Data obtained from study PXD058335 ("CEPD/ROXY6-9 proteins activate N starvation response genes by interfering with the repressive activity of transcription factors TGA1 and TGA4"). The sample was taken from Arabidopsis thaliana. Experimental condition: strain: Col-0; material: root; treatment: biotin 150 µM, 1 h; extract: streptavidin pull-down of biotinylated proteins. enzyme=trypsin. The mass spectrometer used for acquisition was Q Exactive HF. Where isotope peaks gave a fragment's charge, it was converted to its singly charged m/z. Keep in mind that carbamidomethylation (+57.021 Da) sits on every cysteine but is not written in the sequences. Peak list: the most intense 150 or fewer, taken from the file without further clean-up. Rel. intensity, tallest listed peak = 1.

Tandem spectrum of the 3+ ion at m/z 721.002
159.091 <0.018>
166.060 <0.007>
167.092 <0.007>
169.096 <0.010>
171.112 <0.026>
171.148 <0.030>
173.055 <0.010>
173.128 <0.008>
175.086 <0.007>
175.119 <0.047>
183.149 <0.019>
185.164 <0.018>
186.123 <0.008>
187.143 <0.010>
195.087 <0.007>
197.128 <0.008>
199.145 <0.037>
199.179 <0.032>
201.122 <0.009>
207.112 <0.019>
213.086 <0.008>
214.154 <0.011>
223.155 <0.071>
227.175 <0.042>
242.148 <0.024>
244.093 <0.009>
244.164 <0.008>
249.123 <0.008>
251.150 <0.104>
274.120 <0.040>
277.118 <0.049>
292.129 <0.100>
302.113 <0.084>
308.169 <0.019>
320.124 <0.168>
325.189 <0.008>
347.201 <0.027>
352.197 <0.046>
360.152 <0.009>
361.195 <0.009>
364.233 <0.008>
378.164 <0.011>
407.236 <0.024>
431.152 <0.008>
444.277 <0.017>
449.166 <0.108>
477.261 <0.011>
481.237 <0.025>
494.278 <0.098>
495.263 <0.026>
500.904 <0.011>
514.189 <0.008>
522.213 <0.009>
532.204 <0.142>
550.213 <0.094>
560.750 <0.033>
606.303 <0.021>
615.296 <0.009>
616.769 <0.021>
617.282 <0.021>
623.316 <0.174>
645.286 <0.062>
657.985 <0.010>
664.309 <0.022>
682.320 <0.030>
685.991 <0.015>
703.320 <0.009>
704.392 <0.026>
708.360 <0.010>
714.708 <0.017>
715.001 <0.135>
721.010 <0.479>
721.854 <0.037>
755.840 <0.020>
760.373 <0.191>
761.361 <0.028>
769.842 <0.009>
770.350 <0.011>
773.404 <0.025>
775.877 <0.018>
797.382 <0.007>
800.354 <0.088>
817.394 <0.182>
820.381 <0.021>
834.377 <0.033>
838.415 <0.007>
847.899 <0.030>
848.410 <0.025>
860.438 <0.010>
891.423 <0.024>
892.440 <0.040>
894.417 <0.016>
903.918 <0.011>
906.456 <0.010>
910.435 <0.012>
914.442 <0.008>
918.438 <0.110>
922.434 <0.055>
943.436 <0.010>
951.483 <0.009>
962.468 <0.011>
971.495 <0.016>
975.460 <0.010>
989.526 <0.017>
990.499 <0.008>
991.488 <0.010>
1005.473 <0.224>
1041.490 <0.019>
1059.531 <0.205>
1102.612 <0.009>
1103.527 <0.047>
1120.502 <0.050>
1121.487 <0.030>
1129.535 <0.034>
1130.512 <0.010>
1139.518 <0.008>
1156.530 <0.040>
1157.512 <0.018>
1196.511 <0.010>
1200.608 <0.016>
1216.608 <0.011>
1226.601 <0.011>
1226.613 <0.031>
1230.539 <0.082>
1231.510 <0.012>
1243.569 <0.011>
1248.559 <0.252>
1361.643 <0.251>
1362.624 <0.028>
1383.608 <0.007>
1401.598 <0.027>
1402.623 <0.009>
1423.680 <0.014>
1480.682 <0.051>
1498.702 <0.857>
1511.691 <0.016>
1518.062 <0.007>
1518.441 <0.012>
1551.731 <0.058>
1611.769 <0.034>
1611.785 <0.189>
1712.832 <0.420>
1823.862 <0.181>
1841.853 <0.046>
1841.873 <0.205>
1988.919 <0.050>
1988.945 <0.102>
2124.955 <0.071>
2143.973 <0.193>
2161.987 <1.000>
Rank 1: [+27.9949]-GSFETIHIQDSTGHEFATR, 0.70 / GS[+27.9949]FETIHIQDSTGHEFATR, 0.15 / other, 0.15
These differ only in where the modification sits.
Peak annotations, taking the likeliest candidate: 167.092 int. GH-CO, 173.055 b2, 175.119 y1, 195.087 int. GH, 214.154 int. IQ-CO, 223.155 int. IH-CO, 242.148 int. IQ, 244.093 int. QD, 249.123 int. FE-CO, 251.150 int. IH, 277.118 int. FE, 292.129 a3, 302.113 b3-H2O, 320.124 b3, 347.201 y3, 352.197 int. TIH, 360.152 int. FET-H2O, 364.233 int. IHI, 378.164 int. FET, 431.152 b4-H2O, 449.166 b4, 481.237 int. ETIH, 532.204 b5-H2O, 550.213 b5, 560.750 y10^2, 623.316 y5, 645.286 b6-H2O, 715.001 parent-H2O^3, 760.373 y6, 769.842 b14^2, 770.350 b14^2 isotope, 800.354 b7, 817.394 y7, 918.438 y8, 1005.473 y9, 1041.490 b9, 1120.502 y10, 1156.530 b10, 1230.539 y11-H2O, 1248.559 y11, 1361.643 y12, 1383.608 b13-H2O, 1480.682 y13-H2O, 1498.702 y13, 1611.785 y14, 1712.832 y15, 1823.862 y16-H2O, 1841.873 y16, 1988.945 y17